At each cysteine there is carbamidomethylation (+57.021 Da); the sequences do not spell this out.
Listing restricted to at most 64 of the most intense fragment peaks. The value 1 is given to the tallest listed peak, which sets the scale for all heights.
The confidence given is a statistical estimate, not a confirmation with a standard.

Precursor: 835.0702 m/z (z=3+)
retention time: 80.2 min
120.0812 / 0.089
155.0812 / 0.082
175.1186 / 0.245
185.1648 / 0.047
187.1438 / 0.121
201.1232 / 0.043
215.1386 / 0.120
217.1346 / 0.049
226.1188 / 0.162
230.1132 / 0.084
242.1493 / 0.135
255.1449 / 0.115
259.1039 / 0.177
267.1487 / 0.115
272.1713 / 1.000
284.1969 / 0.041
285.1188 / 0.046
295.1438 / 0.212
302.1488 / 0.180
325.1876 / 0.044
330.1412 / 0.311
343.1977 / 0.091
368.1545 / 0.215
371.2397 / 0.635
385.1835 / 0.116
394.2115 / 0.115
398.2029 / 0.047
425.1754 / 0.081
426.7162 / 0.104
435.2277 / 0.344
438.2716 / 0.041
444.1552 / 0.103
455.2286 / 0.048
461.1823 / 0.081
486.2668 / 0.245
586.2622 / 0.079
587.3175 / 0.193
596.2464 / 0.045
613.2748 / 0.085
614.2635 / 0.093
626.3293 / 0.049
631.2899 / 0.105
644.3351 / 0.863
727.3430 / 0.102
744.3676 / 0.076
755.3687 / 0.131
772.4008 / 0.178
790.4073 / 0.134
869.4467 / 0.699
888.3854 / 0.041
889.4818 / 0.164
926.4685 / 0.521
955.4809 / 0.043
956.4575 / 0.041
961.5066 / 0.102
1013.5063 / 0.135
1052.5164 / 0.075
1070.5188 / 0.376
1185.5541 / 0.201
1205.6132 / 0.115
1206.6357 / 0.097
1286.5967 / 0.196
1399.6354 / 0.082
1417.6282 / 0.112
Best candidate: GSNAMGLLQTLMTDGSGPQGTDVPR, probability 99%
Mods: none | Elemental formula: C102H171N31O38S2 | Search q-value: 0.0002 | Organism: Mycobacterium tuberculosis | Order taken from the database: G1-N3, G6-L7, Q9-L11
Assignments: {"GP internal": 155.0812, "y1": 175.1186, "TL-CO internal": 187.1438, "TL internal": 215.1386, "PQ internal": 226.1188, "QT internal": 230.1132, "LQ internal": 242.1493, "y2-NH3": 255.1449, "b3": 259.1039, "y2": 272.1713, "GLL internal": 284.1969, "a4": 302.1488, "LQT-H2O internal": 325.1876, "b4": 330.1412, "LQT internal": 343.1977, "y3": 371.2397, "y8-NH3^2+": 426.7162, "y8^2+": 435.2277, "b5-NH3": 444.1552, "y9-NH3^2+": 455.2286, "b5": 461.1823, "y4": 486.2668, "y5": 587.3175, "b7-H2O": 613.2748, "b7-NH3": 614.2635, "y6-H2O": 626.3293, "b7": 631.2899, "y6": 644.3351, "b8-NH3": 727.3430, "b8": 744.3676, "y7-NH3": 755.3687, "y7": 772.4008, "y8": 869.4467, "y9": 926.4685, "b10-NH3": 956.4575, "y10": 1013.5063, "y11-H2O": 1052.5164, "y11": 1070.5188, "y12": 1185.5541, "y13": 1286.5967, "y14-H2O": 1399.6354, "y14": 1417.6282}

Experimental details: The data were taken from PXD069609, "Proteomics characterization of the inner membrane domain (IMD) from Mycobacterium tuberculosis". The sample is from Mycobacterium tuberculosis TBR27. Sample conditions: material: inner membrane domain fraction; medium: Middlebrook 7H9 with OADC. Proteins were digested with trypsin. Run on Q Exactive.